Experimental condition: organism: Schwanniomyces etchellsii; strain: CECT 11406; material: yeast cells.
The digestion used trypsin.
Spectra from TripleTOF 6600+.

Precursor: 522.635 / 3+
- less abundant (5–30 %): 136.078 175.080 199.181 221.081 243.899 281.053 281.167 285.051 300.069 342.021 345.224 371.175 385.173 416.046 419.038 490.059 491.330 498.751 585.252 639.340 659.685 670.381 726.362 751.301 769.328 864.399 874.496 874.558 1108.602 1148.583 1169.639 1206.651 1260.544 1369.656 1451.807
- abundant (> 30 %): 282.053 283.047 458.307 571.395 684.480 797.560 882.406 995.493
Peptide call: SHLSC(cam)PSLLLLAVR
Assignment confidence: 90%
Modified residues: carbamidomethylation on C5
Monoisotopic mass: 1564.8759 Da
Cleavages seen: 6 of 13
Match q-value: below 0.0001
Precursor neutral mass: 1564.883 Da
Order taken from the database: S1-C5, P6-S7, A12-R14
Marked peaks:
- 345.224: y3
- 385.173: b7^2+
- 458.307: y4
- 491.330: y9^2+
- 571.395: y5
- 585.252: b5
- 684.480: y6
- 769.328: b7
- 797.560: y7
- 864.399: b8-H2O
- 882.406: b8
- 995.493: b9
- 1108.602: b10